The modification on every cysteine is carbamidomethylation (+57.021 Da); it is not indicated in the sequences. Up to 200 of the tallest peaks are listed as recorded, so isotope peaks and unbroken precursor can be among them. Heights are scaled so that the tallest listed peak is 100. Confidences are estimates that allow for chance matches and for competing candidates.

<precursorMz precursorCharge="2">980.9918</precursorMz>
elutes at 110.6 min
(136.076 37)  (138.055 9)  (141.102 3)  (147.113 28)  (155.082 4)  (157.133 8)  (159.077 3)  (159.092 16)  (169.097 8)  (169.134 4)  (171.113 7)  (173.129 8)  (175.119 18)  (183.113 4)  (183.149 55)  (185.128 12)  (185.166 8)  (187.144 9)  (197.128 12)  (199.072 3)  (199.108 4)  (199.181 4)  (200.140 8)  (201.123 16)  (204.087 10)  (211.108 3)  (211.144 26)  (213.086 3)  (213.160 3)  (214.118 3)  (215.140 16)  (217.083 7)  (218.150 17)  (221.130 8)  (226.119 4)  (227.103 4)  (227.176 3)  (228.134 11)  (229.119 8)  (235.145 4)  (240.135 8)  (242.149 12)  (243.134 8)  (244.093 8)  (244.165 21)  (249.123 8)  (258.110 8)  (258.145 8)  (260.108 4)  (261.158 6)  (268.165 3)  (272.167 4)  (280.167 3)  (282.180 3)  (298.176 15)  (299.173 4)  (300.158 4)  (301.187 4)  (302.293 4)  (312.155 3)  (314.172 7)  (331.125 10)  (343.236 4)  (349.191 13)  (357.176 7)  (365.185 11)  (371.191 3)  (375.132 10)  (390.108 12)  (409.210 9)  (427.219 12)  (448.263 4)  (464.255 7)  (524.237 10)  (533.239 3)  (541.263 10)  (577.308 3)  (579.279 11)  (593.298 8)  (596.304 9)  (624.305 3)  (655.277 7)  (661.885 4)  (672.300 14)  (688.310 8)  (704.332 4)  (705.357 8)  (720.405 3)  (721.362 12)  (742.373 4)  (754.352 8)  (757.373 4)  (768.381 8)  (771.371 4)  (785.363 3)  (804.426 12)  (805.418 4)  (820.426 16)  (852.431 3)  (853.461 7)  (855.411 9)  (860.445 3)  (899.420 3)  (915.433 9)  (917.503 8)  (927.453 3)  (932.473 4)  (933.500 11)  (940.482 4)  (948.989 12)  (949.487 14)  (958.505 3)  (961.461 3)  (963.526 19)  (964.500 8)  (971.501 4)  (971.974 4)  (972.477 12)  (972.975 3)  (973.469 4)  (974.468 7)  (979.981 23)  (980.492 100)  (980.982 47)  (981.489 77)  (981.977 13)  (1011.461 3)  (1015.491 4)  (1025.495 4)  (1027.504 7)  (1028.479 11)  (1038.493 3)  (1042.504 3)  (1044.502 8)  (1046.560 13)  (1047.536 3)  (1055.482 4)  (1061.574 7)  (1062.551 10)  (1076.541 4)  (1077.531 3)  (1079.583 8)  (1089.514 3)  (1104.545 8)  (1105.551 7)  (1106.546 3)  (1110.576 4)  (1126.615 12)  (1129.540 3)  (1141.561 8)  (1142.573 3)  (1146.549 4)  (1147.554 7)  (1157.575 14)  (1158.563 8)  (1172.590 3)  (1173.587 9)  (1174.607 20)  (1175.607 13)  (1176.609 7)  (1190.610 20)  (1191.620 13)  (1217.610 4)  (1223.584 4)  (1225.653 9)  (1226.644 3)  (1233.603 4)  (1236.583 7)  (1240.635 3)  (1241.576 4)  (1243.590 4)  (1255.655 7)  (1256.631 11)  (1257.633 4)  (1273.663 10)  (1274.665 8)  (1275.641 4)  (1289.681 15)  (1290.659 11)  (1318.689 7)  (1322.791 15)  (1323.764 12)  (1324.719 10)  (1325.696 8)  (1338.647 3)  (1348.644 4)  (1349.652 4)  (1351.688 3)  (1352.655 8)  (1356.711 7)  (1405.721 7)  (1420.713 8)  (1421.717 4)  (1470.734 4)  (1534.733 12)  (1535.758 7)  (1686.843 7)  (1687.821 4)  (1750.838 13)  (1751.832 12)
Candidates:
1. PISENMVQEIVQEVM(+15.99)AK [very high]
PTMs: oxidation on M15
Calculated monoisotopic mass: 1959.9645 Da
Mass error: +2.3 ppm
Explained intensity: 31%
Backbone bonds with an ion: 16 of 16
Ion assignments: y1 (147.113) | a2 (183.149) | y2-H2O (200.140) | y2-NH3 (201.123) | b2 (211.144) | y2 (218.150) | b3-H2O (280.167) | b3 (298.176) | y3-CH4SO (301.187) | int SEN (331.125) | int VQE (357.176) | y3 (365.185) | int QEI (371.191) | int ENM (375.132) | b4-H2O (409.210) | b4 (427.219) | y4 (464.255) | b5-NH3 (524.237) | b5 (541.263) | y5 (593.298) | b6-NH3 (655.277) | b6 (672.300) | y6-NH3 (704.332) | y6 (721.362) | b7-NH3 (754.352) | b7 (771.371) | y7 (820.426) | b8 (899.420) | y16++ (932.473) | y8 (933.500) | precursor-CH4SO++ (948.989) | precursor-CH4SO++ M+1 (949.487) | precursor-H2O++ (971.974) | precursor-NH3++ (972.477) | precursor-NH3++ M+1 (972.975) | precursor-NH3++ M+2 (973.469) | b9 (1028.479) | y9 (1062.551) | y10-CH4SO (1126.615) | b10 (1141.561) | b10 M+1 (1142.573) | y10-H2O (1172.590) | y10-NH3 (1173.587) | y10 (1190.610) | y10 M+1 (1191.620) | b11 (1240.635) | y11 (1289.681) | y12 (1420.713) | y12 M+1 (1421.717) | y15-CH4SO (1686.843) | y15 (1750.838) | y15 M+1 (1751.832)

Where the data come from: Protease for the digest: trypsin.